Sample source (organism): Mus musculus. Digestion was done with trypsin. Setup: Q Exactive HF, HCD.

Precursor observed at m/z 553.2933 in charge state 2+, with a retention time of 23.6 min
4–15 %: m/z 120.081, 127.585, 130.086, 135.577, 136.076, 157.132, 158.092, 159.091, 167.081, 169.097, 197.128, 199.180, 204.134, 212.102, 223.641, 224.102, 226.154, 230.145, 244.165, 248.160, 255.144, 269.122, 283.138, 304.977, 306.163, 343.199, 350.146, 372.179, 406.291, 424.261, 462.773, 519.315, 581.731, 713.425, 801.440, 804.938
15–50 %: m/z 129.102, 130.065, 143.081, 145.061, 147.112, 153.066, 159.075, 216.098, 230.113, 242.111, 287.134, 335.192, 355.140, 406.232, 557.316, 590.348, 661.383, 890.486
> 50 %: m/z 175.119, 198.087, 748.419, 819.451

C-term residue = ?
The residue is lysine (K).

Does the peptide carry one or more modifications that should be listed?
Negative.

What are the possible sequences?
  GSAAASAALASTK - 0.99

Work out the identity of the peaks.
m/z 147.112: y1
m/z 248.160: y2
m/z 335.192: y3
m/z 406.232: y4
m/z 519.315: y5
m/z 590.348: y6
m/z 661.383: y7
m/z 748.419: y8
m/z 819.451: y9
m/z 890.486: y10
m/z 145.061: b2
m/z 216.098: b3
m/z 287.134: b4
m/z 129.102: y1-H2O
m/z 130.086: y1-NH3
m/z 801.440: y9-H2O
m/z 198.087: b3-H2O
m/z 269.122: b4-H2O
m/z 143.081: internal AA
m/z 159.075: internal SA
m/z 212.102: internal SAA-H2O
m/z 230.113: internal SAA
m/z 343.199: internal SAAL

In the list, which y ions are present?
y1, y2, y3, y4, y5, y6, y7, y8, y9 and y10.

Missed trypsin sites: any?
The peptide contains none.